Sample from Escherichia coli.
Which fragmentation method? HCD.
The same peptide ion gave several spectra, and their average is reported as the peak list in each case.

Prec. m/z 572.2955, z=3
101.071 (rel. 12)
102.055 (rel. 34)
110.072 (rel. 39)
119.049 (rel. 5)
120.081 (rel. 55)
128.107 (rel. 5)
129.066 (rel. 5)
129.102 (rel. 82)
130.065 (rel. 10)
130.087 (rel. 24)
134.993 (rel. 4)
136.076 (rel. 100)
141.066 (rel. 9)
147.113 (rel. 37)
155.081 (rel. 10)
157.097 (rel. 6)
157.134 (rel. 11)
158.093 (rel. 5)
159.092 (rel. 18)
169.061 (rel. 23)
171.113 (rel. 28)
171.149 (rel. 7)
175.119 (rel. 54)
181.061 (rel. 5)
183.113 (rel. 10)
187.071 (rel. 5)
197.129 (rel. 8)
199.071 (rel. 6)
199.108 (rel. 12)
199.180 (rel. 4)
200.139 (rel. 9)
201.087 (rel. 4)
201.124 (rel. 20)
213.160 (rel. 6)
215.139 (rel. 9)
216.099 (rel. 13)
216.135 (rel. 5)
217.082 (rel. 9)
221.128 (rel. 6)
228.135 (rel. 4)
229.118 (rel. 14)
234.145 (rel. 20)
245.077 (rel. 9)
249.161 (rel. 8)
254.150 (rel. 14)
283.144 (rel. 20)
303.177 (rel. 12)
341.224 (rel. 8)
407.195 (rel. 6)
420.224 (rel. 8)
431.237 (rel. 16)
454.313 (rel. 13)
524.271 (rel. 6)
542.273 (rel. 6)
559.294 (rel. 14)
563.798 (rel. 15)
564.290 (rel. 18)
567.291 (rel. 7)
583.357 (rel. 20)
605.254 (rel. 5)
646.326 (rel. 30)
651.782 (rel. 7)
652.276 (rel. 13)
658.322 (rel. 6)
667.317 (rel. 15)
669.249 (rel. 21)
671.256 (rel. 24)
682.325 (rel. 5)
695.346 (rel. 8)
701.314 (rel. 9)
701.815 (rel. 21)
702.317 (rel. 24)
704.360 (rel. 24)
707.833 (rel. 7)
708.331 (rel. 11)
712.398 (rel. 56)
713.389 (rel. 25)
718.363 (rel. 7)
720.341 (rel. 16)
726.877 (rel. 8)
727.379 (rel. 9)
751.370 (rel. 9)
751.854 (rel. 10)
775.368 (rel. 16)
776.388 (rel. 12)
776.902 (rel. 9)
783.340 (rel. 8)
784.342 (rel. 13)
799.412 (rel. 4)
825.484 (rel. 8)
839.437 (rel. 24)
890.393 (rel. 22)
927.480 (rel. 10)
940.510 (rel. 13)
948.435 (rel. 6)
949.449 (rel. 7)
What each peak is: y1+ +R (175.119), y2+ +Q (303.177), y3+ +Q (431.237), y4+ +Q (559.294), y5+ +S (646.326), y6+ +E (775.368), y7+ +D (890.393), b4+ (454.313), b5+ +E (583.357), b6+ +E (712.398), b7+ +L (825.484), b8+ +D (940.510), y1-NH3+ (158.093), y4-NH3+ (542.273), immonium Q (101.071), immonium E (102.055)
Peptide call: RLALEELDESQQQR - high, 99%
Calculated monoisotopic mass: 1713.8646 Da
Matched intensity: 22%
Cleavages seen: 10 of 13
Source protein: Nuclease SbcCD subunit D (sbcD, P0AG76)
Protein positions: 369-382
Species: Escherichia coli
Stretches of unproven order: R1-L4